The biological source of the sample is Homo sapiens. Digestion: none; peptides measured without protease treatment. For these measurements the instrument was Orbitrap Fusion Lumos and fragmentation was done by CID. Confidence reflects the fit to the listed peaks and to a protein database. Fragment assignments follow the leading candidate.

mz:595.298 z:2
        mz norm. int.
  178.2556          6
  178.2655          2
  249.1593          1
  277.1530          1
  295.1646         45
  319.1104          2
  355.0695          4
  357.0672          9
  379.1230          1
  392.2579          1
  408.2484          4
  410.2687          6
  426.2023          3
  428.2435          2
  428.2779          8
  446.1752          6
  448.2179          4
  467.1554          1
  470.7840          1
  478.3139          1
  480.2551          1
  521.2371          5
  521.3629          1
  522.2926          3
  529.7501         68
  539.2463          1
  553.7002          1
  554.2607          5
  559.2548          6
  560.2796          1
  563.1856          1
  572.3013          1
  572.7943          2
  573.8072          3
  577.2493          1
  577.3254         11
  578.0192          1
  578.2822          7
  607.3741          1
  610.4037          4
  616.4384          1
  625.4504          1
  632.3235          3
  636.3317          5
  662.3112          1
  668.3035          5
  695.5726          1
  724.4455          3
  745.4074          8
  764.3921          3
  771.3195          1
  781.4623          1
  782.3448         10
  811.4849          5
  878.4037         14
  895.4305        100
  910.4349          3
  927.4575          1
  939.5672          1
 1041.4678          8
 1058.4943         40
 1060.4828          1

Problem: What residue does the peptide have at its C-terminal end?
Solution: Leucine or isoleucine [L/I].

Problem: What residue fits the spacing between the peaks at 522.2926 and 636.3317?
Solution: The difference is 114.0391, which corresponds to asparagine (N), residue mass 114.0429.

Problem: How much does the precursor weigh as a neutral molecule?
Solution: Neutral mass = 2 × (m/z − 1.00728) = 1188.581 Da.

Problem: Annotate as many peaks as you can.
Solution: 295.16 -> y2 | 408.25 -> y3 | 522.29 -> y4 | 636.33 -> y5 | 764.39 -> y6 | 927.46 -> y7 | 426.20 -> b3 | 554.26 -> b4 | 668.30 -> b5 | 782.34 -> b6 | 895.43 -> b7 | 1058.49 -> b8 | 277.15 -> y2-H2O | 910.43 -> y7-NH3 | 878.40 -> b7-NH3 | 1041.47 -> b8-NH3

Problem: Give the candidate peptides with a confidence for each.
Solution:
- YVYQNNIYL, probability 99%